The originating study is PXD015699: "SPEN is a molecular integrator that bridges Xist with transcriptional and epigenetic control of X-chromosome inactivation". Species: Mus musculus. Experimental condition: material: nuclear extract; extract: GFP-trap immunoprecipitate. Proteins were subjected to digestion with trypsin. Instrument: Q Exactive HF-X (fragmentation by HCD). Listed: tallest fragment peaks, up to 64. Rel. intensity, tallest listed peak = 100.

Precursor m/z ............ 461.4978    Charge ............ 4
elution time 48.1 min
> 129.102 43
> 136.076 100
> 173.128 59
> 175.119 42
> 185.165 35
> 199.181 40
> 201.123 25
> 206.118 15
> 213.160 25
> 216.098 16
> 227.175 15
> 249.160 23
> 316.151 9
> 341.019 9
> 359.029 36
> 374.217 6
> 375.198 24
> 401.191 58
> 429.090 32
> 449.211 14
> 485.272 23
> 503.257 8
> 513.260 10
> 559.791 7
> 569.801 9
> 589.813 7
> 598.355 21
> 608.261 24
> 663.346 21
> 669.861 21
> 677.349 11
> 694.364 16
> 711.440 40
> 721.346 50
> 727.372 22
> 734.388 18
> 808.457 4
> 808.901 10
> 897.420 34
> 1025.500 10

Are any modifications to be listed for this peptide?
None.

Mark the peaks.
136.076 is imm. Y | 175.119 is y_1 | 199.181 is a_2 | 897.420 is y_7 | 727.372 is y_12++ | 669.861 is y_11++ | 227.175 is b_2 | 449.211 is y_7++ | 513.260 is y_8++ | 808.901 is y_13++ | 569.801 is y_9++ | 316.151 is internal DSL | 503.257 is y_4 | 374.217 is y_3

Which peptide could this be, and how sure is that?
ILYDSLLKHQEEQAR, probability 0.99